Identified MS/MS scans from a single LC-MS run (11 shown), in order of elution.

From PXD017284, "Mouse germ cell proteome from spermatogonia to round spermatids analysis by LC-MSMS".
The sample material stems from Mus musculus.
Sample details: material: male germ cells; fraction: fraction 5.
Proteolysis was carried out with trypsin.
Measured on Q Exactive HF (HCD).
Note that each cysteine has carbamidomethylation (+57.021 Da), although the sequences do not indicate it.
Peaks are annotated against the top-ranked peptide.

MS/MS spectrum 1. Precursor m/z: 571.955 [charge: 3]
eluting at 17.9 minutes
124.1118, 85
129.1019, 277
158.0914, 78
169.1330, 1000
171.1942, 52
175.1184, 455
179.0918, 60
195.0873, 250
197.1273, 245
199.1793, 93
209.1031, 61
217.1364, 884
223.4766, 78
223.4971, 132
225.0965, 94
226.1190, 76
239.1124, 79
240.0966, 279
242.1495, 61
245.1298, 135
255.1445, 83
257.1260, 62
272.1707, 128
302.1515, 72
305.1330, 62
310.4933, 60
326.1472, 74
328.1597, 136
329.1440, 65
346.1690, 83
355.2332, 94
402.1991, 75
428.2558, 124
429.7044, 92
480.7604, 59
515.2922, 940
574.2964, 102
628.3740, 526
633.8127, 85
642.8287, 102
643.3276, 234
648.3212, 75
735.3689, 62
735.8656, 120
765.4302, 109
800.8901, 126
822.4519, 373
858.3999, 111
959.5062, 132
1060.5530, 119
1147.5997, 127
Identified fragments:
y1 +R	175.1184
y4 +GPV	428.2558
y5 +S	515.2922
y6 +I	628.3740
y7 +H	765.4302
y8 +G	822.4519
y9 +H	959.5062
y10 +T	1060.5530
y11 +S	1147.5997
y11²⁺	574.2964
y12²⁺ +H	642.8287
y14²⁺ +GQ	735.3689
y15²⁺ +M	800.8901
b2 +IM	245.1298
b3 +G	302.1515
y1-NH3	158.0914
y12-H2O²⁺	633.8127
a2	217.1364
internal PV-CO	169.1330
internal HG	195.0873
internal PV	197.1273
internal HS	225.0965
internal TH	239.1124
Ranked matches:
1) IMGQHSTHGHISGPVR, very strong, 98%
Molecular formula: C72H116N26O21S
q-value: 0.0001
Observed mass: 1712.843 Da

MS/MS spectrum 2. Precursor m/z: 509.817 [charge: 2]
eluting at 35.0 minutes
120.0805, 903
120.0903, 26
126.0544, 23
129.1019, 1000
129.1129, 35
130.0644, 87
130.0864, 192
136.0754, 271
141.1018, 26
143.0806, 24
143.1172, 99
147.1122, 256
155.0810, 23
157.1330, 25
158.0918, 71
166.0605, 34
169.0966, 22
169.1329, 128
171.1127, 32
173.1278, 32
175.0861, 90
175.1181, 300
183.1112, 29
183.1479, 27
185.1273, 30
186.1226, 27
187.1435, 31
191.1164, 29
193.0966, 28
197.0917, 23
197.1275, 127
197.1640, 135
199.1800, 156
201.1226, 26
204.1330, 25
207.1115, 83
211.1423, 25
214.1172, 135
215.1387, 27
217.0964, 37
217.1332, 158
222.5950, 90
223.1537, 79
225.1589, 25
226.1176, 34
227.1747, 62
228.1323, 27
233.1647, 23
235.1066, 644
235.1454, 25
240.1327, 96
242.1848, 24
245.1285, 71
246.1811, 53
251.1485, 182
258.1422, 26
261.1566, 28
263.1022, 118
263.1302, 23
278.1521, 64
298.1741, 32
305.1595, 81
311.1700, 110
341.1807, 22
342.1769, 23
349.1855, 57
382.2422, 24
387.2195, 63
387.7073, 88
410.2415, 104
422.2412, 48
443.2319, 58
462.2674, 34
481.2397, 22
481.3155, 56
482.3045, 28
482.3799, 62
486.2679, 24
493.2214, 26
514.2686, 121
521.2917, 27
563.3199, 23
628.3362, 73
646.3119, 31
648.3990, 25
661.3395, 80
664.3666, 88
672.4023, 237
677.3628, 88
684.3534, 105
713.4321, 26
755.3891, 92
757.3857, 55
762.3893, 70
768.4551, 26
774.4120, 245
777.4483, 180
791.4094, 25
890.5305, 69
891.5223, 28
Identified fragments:
y1 +K	147.1122
y2 +M	278.1521
y3 +A	349.1855
y4 +L	462.2674
y5 +T	563.3199
y6 +T	664.3666
y7 +I	777.4483
y8 +I	890.5305
b2 +KI	242.1848
y1-H2O	129.1019
y1-NH3	130.0864
b2-NH3	225.1589
Ranked matches:
1) KIITTLAMK, strong, 90%
Molecular formula: C46H87N11O12S
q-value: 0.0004
Observed mass: 1017.619 Da

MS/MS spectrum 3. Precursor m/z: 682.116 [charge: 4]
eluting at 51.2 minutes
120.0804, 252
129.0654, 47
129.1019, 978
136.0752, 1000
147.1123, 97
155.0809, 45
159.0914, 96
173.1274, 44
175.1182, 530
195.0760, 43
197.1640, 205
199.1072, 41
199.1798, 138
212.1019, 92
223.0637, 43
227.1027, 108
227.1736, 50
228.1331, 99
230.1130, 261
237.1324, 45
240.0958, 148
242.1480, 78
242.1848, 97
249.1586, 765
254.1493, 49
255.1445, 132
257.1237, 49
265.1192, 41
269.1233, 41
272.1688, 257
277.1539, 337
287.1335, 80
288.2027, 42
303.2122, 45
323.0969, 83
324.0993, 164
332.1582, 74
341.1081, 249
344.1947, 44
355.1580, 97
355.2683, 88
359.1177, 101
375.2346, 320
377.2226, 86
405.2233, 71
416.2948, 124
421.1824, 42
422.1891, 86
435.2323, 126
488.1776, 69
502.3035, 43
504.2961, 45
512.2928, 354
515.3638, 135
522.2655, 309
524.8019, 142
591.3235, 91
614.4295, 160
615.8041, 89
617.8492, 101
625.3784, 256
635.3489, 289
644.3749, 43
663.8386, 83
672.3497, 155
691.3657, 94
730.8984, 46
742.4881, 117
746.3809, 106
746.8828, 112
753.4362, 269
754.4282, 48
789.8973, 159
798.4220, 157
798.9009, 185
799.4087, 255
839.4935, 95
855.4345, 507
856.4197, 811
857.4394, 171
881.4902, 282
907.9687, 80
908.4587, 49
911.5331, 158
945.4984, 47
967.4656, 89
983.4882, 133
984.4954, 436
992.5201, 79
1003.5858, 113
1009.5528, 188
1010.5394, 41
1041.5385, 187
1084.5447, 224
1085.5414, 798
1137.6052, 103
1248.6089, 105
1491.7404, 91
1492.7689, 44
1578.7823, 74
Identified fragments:
y1 +R	175.1182
y2 +L	288.2027
y3 +S	375.2346
y4 +H	512.2928
y5 +L	625.3784
y6 +Q	753.4362
y6²⁺	377.2226
y7 +Q	881.4902
y8 +Q	1009.5528
y9 +Q	1137.6052
y12 +PEQ	1491.7404
y12²⁺	746.3809
y13 +S	1578.7823
y13²⁺	789.8973
y15²⁺ +HV	907.9687
y18²⁺ +PGI	1041.5385
b2 +KL	242.1848
b3 +I	355.2683
b6 +GTM	644.3749
b9 +PGI	911.5331
b10²⁺ +H	524.8019
b12²⁺ +VS	617.8492
b14²⁺ +PE	730.8984
y8-NH3	992.5201
y17-NH3²⁺	984.4954
internal PEQ	355.1580
internal PGIH	405.2233
internal PGIHVS	591.3235
y12²⁺+i	746.8828
Ranked matches:
1) KLIGTMPGIHVSPEQQQQQLHSLR, very strong, 99%
Molecular formula: C118H197N37O35S
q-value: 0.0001
Observed mass: 2724.435 Da
Probable second peptide in the scan: LYTQGYISYPR, 2+, precursor 680.84. Ions: y2 272.1688, b2 277.1539, y3 435.2323, y4 522.2655, y5 635.3489, y7 855.4345, y8 983.4882

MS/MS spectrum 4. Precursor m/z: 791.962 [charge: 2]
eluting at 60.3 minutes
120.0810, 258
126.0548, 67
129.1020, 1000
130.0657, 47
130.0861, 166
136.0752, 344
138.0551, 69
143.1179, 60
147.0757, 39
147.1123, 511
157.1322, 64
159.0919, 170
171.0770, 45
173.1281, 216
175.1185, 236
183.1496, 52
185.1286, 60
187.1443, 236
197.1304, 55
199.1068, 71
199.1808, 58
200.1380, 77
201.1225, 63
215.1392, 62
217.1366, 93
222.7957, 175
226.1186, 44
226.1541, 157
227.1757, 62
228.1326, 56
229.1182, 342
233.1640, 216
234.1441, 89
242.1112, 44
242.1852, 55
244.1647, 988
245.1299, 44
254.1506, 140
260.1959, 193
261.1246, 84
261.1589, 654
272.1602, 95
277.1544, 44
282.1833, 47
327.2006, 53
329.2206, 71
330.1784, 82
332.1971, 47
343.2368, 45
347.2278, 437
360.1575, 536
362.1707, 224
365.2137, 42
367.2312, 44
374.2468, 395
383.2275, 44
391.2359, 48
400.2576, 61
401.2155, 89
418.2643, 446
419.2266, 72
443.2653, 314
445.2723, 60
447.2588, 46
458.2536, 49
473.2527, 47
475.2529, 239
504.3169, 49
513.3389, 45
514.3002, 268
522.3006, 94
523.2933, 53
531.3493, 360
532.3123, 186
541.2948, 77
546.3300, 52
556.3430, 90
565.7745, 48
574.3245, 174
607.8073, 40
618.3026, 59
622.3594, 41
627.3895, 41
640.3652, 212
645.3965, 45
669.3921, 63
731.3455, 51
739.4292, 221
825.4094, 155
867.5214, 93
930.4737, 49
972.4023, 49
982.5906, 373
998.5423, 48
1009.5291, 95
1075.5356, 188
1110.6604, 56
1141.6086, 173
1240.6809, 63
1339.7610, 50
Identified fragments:
y1 +K	147.1123
y2 +P	244.1647
y3 +V	343.2368
y5 +AV	513.3389
y9²⁺	443.2653
y10 +P	982.5906
b2 +LD	229.1182
b3 +M	360.1575
b11	1141.6086
b12 +V	1240.6809
b13 +V	1339.7610
y1-H2O	129.1020
y1-NH3	130.0861
y2-H2O	226.1541
y9-H2O	867.5214
y13-NH3²⁺	669.3921
a2	201.1225
internal AVVP	367.2312
internal PALT	383.2275
internal PALTSA	541.2948
Ranked matches:
1) LDMIKPALTSAVVPK, very strong, 99%
Molecular formula: C72H127N17O20S
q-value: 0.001
Observed mass: 1581.909 Da

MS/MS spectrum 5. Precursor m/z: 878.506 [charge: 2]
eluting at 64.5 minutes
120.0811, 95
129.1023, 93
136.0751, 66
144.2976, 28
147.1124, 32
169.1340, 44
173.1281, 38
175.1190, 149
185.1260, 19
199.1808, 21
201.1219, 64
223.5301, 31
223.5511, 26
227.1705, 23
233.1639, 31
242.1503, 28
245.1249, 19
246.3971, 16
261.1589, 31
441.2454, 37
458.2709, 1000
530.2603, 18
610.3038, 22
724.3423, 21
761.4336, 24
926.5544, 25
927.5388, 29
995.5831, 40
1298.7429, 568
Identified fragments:
y1 +R	175.1190
y4 +PVS	458.2709
y9	995.5831
b2 +TV	201.1219
b6	761.4336
b11	1298.7429
y2-NH3	245.1249
y4-NH3	441.2454
a2	173.1281
internal LQ	242.1503
imm Y	136.0751
Ranked matches:
1) TVLQYRPVLIDPVSR, strong, 90%
Molecular formula: C80H134N22O22
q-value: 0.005
Observed mass: 1754.997 Da

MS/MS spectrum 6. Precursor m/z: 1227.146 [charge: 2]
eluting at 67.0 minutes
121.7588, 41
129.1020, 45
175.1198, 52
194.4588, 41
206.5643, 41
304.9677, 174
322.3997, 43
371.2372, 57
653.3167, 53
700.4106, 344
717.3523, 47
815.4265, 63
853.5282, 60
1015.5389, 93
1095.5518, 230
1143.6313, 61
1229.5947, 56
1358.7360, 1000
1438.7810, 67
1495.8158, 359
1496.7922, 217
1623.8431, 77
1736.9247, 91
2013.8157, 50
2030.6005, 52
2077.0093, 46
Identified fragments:
y1 +R	175.1198
y3 +PV	371.2372
y6 +SNK	700.4106
y7 +D	815.4265
y9 +TV	1015.5389
y12 +PFV	1358.7360
y13 +H	1495.8158
y14 +Q	1623.8431
y15 +L	1736.9247
b6	717.3523
b9 +LQH	1095.5518
Ranked matches:
1) WTTSQLLQHPFVTVDSNKPVR, strong, 90%
Molecular formula: C111H173N31O32
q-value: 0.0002
Observed mass: 2452.277 Da

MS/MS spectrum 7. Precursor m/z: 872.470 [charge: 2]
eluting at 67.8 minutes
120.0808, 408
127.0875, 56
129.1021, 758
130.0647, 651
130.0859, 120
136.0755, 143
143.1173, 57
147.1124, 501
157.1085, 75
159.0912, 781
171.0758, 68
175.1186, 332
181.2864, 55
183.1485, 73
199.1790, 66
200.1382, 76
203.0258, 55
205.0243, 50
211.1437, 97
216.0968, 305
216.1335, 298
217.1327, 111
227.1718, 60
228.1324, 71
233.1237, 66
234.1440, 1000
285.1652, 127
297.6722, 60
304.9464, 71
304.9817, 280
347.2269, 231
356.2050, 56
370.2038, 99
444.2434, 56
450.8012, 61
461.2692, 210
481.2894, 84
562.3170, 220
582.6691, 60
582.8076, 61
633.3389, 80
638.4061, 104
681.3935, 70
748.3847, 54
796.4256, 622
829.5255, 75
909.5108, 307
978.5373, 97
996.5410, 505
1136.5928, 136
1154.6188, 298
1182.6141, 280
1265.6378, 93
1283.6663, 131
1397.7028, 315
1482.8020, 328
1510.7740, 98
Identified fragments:
y1 +K	147.1124
y2 +S	234.1440
y3 +I	347.2269
y4 +N	461.2692
y5 +T	562.3170
y6 +W	748.3847
b2 +RQ	285.1652
b4 +PV	481.2894
b6 +SL	681.3935
b7 +D	796.4256
b8 +L	909.5108
b9 +S	996.5410
b10 +W	1182.6141
b11 +T	1283.6663
b12 +N	1397.7028
b13 +I	1510.7740
y1-H2O	129.1021
y1-NH3	130.0859
y2-H2O	216.1335
y4-NH3	444.2434
b9-H2O	978.5373
b10-H2O²⁺	582.8076
b11-H2O	1265.6378
b11-H2O²⁺	633.3389
a10	1154.6188
a13	1482.8020
internal NI-CO	200.1382
internal TN	216.0968
internal NI	228.1324
imm W	159.0912
Ranked matches:
1) RQPVSLDLSWTNISK, very strong, 99%
Molecular formula: C77H126N22O24
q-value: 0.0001
Observed mass: 1742.925 Da

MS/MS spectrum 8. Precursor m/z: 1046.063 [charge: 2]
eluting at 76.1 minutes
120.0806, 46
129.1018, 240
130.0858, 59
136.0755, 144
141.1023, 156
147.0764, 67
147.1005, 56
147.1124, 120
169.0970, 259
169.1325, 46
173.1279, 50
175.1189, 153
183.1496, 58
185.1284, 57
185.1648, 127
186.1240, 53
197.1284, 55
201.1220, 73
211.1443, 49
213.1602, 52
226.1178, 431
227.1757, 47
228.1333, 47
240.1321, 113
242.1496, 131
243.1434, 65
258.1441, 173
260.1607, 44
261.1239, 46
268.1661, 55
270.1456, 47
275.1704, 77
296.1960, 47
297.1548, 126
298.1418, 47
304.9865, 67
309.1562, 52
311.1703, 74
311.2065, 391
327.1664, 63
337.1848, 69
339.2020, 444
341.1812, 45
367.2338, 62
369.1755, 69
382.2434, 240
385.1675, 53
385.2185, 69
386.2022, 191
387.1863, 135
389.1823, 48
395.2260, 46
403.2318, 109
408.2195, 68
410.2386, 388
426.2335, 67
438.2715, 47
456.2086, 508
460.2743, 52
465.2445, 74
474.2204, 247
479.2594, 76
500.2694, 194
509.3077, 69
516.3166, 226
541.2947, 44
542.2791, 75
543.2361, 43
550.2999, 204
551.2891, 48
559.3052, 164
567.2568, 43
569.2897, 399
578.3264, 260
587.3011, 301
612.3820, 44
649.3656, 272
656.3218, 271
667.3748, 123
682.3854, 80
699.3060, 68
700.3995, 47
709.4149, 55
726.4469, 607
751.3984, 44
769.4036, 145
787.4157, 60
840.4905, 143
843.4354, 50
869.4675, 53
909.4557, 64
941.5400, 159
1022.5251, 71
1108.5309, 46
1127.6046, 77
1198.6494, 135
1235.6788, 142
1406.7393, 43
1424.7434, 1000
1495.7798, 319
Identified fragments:
y1 +K	147.1124
y2 +Q	275.1704
y3 +Q	403.2318
y4 +L	516.3166
y6 +PI	726.4469
y7 +N	840.4905
y8 +T	941.5400
y9 +W	1127.6046
y10 +A	1198.6494
y12 +PE	1424.7434
y13 +A	1495.7798
b3 +VGT	258.1441
b5 +PA	426.2335
b8 +GLA	667.3748
y1-NH3	130.0858
y3-H2O	385.2185
y3-NH3	386.2022
y6-NH3	709.4149
y12-H2O	1406.7393
b3-H2O	240.1321
b4-H2O	337.1848
b5-H2O	408.2195
b6-H2O	465.2445
b7-H2O	578.3264
b8-H2O	649.3656
a2	129.1018
internal PAG	226.1178
internal AGL	242.1496
internal TPA	270.1456
internal GTPA	327.1664
internal PAGL	339.2020
internal APEA	369.1755
internal PAGLA	410.2386
internal NPIL	438.2715
internal PEAWTN	699.3060
Ranked matches:
1) VGTPAGLAPEAWTNPILQQK, very strong, 99%
Molecular formula: C95H151N25O28
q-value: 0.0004
Observed mass: 2090.111 Da

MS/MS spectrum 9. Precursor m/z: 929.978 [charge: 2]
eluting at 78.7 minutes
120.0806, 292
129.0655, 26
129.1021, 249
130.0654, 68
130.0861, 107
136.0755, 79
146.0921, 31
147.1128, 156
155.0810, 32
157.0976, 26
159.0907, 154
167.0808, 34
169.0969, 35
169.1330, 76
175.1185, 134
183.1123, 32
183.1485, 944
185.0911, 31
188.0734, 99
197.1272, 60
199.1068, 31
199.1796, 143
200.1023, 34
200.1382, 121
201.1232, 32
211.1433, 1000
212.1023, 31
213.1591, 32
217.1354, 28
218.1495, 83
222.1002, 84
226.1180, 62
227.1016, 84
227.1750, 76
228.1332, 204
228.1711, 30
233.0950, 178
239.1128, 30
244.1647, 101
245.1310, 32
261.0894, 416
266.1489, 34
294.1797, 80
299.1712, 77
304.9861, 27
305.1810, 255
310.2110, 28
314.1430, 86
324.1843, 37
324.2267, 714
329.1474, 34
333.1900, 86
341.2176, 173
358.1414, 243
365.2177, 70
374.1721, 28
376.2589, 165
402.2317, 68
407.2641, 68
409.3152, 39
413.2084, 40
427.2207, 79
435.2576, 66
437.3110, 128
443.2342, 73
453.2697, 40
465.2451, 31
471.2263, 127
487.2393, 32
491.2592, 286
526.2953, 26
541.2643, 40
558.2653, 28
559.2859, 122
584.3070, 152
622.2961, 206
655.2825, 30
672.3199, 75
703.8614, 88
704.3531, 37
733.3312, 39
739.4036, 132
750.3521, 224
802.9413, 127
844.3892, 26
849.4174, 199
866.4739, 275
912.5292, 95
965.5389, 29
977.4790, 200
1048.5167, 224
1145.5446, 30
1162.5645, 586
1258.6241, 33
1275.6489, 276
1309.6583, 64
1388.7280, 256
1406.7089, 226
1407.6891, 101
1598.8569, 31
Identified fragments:
y1 +K	147.1128
y2 +A	218.1495
y3 +S	305.1810
y4 +W	491.2592
y5 +M	622.2961
y6 +Q	750.3521
y7 +V	849.4174
y8 +Q	977.4790
y9 +A	1048.5167
y10 +N	1162.5645
y11 +I	1275.6489
y12 +L	1388.7280
y14 +PI	1598.8569
b2 +ME	261.0894
b3 +P	358.1414
b4 +I	471.2263
b5 +L	584.3070
y1-H2O	129.1021
y1-NH3	130.0861
y2-H2O	200.1382
y2-NH3	201.1232
y6-NH3	733.3312
y10-NH3	1145.5446
y11-NH3	1258.6241
a2	233.0950
internal INA	299.1712
internal NAQ	314.1430
internal PIL	324.2267
internal LIN	341.2176
internal PILI	437.3110
internal EPIL	453.2697
imm W	159.0907
Ranked matches:
1) MEPILINAQVQMWSAK, very strong, 99%
Molecular formula: C83H135N21O23S2
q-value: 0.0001
Observed mass: 1857.941 Da

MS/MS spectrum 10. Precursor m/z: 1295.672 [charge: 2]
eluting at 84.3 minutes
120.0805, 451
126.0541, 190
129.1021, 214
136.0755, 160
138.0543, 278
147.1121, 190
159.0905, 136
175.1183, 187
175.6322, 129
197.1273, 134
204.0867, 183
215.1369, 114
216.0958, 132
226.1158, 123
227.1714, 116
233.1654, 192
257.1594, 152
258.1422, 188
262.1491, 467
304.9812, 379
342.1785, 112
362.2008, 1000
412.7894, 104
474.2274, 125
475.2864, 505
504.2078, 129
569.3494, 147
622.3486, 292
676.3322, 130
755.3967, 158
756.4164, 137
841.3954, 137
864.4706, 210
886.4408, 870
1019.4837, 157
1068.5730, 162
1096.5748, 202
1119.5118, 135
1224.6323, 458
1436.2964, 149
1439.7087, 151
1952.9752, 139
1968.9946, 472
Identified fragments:
y1 +K	147.1121
y3 +SQ	362.2008
y4 +L	475.2864
y5 +F	622.3486
y7 +LE	864.4706
b7	755.3967
b8 +M	886.4408
b10 +PI	1096.5748
b11 +Q	1224.6323
b14 +GSA	1439.7087
b19	1968.9946
y1-H2O	129.1021
y2-H2O	257.1594
y2-NH3	258.1422
b13-NH3²⁺	676.3322
a10	1068.5730
internal SQ	216.0958
imm F	120.0805
Ranked matches:
1) RGELLGEMPIQGSATSVLEFLSQK, strong, 90%
Molecular formula: C113H188N30O37S
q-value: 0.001
Observed mass: 2589.329 Da

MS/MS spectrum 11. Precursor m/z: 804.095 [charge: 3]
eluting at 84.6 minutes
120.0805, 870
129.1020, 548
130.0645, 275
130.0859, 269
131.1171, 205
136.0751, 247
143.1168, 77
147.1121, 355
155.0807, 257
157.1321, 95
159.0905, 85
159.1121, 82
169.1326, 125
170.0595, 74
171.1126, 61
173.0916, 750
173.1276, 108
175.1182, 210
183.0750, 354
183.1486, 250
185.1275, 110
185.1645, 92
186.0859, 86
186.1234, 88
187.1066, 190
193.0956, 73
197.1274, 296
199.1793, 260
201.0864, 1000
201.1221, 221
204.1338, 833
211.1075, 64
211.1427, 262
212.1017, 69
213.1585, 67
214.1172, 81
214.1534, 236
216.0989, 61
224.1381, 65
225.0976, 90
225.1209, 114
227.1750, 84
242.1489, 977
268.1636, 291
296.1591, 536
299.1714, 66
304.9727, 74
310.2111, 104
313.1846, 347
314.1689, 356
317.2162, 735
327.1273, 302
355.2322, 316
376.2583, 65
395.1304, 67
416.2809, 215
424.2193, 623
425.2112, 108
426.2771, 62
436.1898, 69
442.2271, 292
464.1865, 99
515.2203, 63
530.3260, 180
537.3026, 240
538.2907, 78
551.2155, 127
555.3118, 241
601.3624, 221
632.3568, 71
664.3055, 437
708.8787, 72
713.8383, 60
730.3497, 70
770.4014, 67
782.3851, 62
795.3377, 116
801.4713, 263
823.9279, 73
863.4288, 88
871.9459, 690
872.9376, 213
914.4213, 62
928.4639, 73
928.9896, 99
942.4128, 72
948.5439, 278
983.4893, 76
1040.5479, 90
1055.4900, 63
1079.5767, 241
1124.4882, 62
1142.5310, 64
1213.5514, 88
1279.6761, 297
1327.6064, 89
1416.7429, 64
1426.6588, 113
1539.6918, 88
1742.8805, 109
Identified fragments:
y1 +K	147.1121
y2 +G	204.1338
y3 +L	317.2162
y3²⁺	159.1121
y4 +V	416.2809
y5 +N	530.3260
y6 +A	601.3624
y8 +SL	801.4713
y9 +F	948.5439
y10 +M	1079.5767
y12 +SL	1279.6761
y13 +H	1416.7429
y13²⁺	708.8787
y16 +PND	1742.8805
y16²⁺	871.9459
b2 +EA	201.0864
b3 +L	314.1689
b4 +Q	442.2271
b5 +L	555.3118
y1-H2O	129.1020
y1-NH3	130.0859
y2-H2O	186.1234
y2-NH3	187.1066
y16-NH3²⁺	863.4288
y19-NH3²⁺	1040.5479
b2-H2O	183.0750
b3-H2O	296.1591
b4-H2O	424.2193
b5-H2O	537.3026
b5-NH3	538.2907
a2	173.0916
internal LG-CO	143.1168
internal AL-CO	157.1321
internal LG	171.1126
internal SL-CO	173.1276
internal IP-CO	183.1486
internal AL	185.1275
internal VL-CO	185.1645
internal AN	186.0859
internal LI-CO	199.1793
internal SL	201.1221
internal IP	211.1427
internal PN	212.1017
internal VL	213.1585
internal NV	214.1172
internal LQ-CO	214.1534
internal HS	225.0976
internal LI	227.1750
internal LQ	242.1489
internal LAN	299.1714
internal ALQ	313.1846
internal PND	327.1273
internal LQL	355.2322
internal PNDH	464.1865
internal PNDHS	551.2155
imm F	120.0805
Ranked matches:
1) EALQLIPNDHSLMFSLANVLGK, very strong, 99%
Molecular formula: C108H176N28O32S
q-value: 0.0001
Observed mass: 2409.263 Da